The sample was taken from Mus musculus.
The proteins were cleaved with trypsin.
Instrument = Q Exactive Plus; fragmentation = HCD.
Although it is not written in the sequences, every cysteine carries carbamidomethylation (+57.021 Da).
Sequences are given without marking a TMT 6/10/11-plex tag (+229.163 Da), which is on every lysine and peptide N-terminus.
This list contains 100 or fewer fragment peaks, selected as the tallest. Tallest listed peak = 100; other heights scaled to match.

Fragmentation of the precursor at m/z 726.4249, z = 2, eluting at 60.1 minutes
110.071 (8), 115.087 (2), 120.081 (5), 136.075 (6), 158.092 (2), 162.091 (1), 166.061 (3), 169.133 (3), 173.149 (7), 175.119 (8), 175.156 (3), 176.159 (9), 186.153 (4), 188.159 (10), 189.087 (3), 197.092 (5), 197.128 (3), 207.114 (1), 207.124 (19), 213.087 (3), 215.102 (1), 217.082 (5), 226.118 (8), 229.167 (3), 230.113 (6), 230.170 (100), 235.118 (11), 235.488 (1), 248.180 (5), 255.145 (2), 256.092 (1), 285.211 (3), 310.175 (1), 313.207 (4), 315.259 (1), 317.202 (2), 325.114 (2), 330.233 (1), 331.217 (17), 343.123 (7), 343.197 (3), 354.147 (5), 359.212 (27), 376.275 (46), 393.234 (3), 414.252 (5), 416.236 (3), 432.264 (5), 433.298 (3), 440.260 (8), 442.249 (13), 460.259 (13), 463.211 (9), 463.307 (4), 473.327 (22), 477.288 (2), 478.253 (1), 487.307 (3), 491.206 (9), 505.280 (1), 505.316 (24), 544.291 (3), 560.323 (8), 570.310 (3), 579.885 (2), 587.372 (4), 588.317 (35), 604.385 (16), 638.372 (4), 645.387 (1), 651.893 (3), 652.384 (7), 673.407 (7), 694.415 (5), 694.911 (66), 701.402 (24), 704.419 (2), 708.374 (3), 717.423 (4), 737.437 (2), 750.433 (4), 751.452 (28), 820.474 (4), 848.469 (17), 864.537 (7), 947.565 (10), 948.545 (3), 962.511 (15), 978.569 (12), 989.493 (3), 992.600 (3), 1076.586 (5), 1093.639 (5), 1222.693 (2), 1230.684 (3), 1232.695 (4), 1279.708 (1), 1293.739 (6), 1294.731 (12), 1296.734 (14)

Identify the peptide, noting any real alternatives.
ETQIFVEK, confident

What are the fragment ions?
{"120.081": "F immonium", "230.170": "intact tag", "331.217": "a1+", "343.197": "int(TQI)", "359.212": "b1+", "376.275": "y1+", "432.264": "a2+", "442.249": "b2-H2O+", "460.259": "b2+", "487.307": "y2-H2O+", "505.316": "y2+", "560.323": "a3+", "570.310": "b3-H2O+", "588.317": "b3+", "604.385": "y3+", "673.407": "a4+", "701.402": "b4+", "717.423": "prec-H2O++", "751.452": "y4+", "820.474": "a5+", "848.469": "b5+", "864.537": "y5+", "992.600": "y6+", "1076.586": "b7+", "1093.639": "y7+"}

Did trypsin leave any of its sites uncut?
The peptide contains none.

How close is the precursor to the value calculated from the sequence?
Against the calculated m/z of 726.4291, the error is -5.8 ppm.

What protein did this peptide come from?
RNA-binding protein 26 (Rbm26, Q6NZN0), residues 64 to 71.